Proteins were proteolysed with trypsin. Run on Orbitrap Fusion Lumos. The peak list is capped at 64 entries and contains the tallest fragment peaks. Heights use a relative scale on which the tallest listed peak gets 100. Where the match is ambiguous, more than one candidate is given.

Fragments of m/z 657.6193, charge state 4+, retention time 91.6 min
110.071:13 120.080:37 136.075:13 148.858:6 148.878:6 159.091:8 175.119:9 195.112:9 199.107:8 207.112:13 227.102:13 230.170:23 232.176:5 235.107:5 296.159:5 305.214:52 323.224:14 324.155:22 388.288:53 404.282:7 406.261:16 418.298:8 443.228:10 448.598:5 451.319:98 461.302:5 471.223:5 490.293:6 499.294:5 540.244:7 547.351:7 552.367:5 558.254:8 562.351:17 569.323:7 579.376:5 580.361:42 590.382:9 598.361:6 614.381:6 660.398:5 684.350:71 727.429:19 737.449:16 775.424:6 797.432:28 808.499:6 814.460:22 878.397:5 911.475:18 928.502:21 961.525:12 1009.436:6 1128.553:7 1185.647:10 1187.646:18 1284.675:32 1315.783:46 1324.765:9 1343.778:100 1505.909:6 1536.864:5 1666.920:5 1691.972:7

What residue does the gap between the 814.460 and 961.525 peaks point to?
That is a gap of 147.065, so it matches phenylalanine (F) (residue mass 147.068).

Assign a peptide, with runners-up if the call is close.
[TMTpro]-TYDLNK[TMTpro]PPEFSFEK[TMTpro] (confidence 0.99)

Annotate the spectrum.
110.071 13 unassigned
120.080 37 imm F
136.075 13 imm Y
148.858 6 unassigned
148.878 6 unassigned
159.091 8 unassigned
175.119 9 unassigned
195.112 9 int. PP
199.107 8 int. PE-CO
207.112 13 int. FS-CO
227.102 13 int. PE
230.170 23 unassigned
232.176 5 unassigned
235.107 5 int. FS
296.159 5 unassigned
305.214 52 whole tag
323.224 14 unassigned
324.155 22 int. PPE
388.288 53 unassigned
404.282 7 unassigned
406.261 16 b1
418.298 8 unassigned
443.228 10 unassigned
448.598 5 unassigned
451.319 98 y1
461.302 5 unassigned
471.223 5 int. PPEF
490.293 6 unassigned
499.294 5 unassigned
540.244 7 unassigned
547.351 7 int. NK[TMTpro]
552.367 5 unassigned
558.254 8 int. PPEFS
562.351 17 y2-H2O
569.323 7 b2
579.376 5 unassigned
580.361 42 y2
590.382 9 unassigned
598.361 6 unassigned
614.381 6 unassigned
660.398 5 unassigned
684.350 71 b3
727.429 19 y3
737.449 16 unassigned
775.424 6 unassigned
797.432 28 b4
808.499 6 unassigned
814.460 22 y4
878.397 5 unassigned
911.475 18 b5
928.502 21 unassigned
961.525 12 y5
1009.436 6 unassigned
1128.553 7 unassigned
1185.647 10 unassigned
1187.646 18 unassigned
1284.675 32 y8
1315.783 46 a6
1324.765 9 unassigned
1343.778 100 b6
1505.909 6 unassigned
1536.864 5 unassigned
1666.920 5 b9
1691.972 7 unassigned

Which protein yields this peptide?
cGMP-dependent protein kinase 2 (Prkg2, Q61410), residues 133 to 146.

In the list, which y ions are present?
y1, y2, y3, y4, y5 and y8.

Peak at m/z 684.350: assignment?
m/z 684.350 = b3; the first 3 residues (TYD), charge 1+.